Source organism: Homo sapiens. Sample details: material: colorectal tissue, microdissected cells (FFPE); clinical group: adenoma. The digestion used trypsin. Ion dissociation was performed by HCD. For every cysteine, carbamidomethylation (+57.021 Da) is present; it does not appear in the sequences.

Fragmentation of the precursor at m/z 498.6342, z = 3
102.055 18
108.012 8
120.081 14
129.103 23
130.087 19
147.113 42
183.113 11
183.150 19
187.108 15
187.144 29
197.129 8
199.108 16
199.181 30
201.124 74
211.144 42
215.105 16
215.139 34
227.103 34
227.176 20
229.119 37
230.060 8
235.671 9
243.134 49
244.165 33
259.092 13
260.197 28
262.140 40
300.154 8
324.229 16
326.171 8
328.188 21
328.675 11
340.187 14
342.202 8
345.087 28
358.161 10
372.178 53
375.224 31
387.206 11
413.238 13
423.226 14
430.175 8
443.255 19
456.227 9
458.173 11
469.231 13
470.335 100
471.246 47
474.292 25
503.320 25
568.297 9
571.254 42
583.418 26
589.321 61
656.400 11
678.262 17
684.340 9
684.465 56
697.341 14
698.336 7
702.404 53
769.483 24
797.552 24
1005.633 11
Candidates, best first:
1. IEEVPELTLPIIK (99%)
Calculated mass: 1492.8752 Da
Precursor mass error: +3.7 ppm
Cleavages seen: 11 of 12
Source protein: PR domain zinc finger protein 10 (PRDM10, Q9NQV6)
Residues: 755-767
Neutral mass: 1492.881 Da
Order not shown by the fragments: I1-E2
Fragment assignments: 147.113 = y1, 260.197 = y2, 187.144 = y3²⁺, 470.335 = y4, 235.671 = y4²⁺, 583.418 = y5, 684.465 = y6, 797.552 = y7, 243.134 = b2, 372.178 = b3, 471.246 = b4, 568.297 = b5, 697.341 = b6, 129.103 = y1-H2O, 130.087 = y1-NH3, 1005.633 = y9-H2O, 503.320 = y9-H2O²⁺, 215.139 = a2, 324.229 = int(LPI), 326.171 = int(EVP), 340.187 = int(PEL), 358.161 = int(EEV), 102.055 = E immonium